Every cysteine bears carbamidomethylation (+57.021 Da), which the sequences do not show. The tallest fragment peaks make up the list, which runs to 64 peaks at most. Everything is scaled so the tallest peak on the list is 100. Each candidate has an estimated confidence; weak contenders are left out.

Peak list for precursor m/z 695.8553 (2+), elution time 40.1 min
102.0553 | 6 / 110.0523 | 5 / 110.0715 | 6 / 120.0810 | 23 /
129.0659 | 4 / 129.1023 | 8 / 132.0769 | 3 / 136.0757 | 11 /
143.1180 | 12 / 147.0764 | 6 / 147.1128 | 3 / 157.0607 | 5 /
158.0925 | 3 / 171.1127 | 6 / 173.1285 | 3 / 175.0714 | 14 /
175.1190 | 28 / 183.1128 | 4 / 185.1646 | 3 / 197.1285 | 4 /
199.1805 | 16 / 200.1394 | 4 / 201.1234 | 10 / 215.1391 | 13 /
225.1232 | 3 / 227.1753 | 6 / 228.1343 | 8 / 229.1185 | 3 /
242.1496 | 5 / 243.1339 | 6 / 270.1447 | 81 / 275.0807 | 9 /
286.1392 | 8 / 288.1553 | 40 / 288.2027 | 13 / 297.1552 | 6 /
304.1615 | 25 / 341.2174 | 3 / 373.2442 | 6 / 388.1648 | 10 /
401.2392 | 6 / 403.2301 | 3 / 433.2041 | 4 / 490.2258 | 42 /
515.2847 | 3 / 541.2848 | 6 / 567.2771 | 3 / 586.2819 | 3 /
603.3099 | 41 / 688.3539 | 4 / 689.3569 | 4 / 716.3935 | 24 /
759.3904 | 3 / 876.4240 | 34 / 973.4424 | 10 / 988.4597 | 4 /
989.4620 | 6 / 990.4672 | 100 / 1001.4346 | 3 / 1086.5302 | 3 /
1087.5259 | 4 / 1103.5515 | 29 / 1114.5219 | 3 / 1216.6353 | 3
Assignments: 175.1190 [y1 +R] | 304.1615 [y2 +E] | 433.2041 [y3 +E] | 490.2258 [y4 +G] | 603.3099 [y5 +L] | 716.3935 [y6 +I] | 876.4240 [y7 +C] | 990.4672 [y8 +N] | 1103.5515 [y9 +I] | 1216.6353 [y10 +L] | 175.0714 [b2 +SS] | 288.1553 [b3 +L] | 401.2392 [b4 +I] | 515.2847 [b5 +N] | 158.0925 [y1-NH3] | 586.2819 [y5-NH3] | 973.4424 [y8-NH3] | 1086.5302 [y9-NH3] | 157.0607 [b2-H2O] | 270.1447 [b3-H2O] | 147.0764 [a2] | 373.2442 [a4] | 143.1180 [internal-LG-CO] | 171.1127 [internal-LG] | 173.1285 [internal-SL-CO] | 183.1128 [internal-SL-H2O] | 199.1805 [internal-LI-CO] | 200.1394 [internal-IN-CO] | 201.1234 [internal-SL] | 227.1753 [internal-LI] | 228.1343 [internal-IN] | 275.0807 [internal-NC] | 341.2174 [internal-LIN] | 388.1648 [internal-INC] | 102.0553 [Imm-E]
Peptide: SSLINCILGEER, probability 0.99
PTMs: only the fixed ones
Chemical formula: C57H99N17O21S
Calculated mass: 1389.6922 Da
Error: +2.8 ppm
Explained intensity: 78%
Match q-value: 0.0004
From protein: GTPase Der (engA, L7VQ97)
Measured neutral mass: 1389.696 Da
Looks chimeric with: ELASM(ox)ADIFVNDAFGTAHR, charge 3, m/z 694.33; its peaks: 243.1339 [b2] | 541.2848 [y5] | 688.3539 [y6] | 759.3904 [y7] | 988.4597 [y9] | 1087.5259 [y10]

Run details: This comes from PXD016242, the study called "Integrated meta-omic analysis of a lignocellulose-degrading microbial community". Sample details: organism: SEM1b microbial consortium (Ruminiclostridium thermocellum, Coprothermobacter proteolyticus, Methanothermobacter thermautotrophicus and others); material: cells from culture; medium: spruce cellulose medium; time: 38 h. The sample was digested using trypsin. Tandem mass spectra were obtained on Q Exactive by means of HCD fragmentation.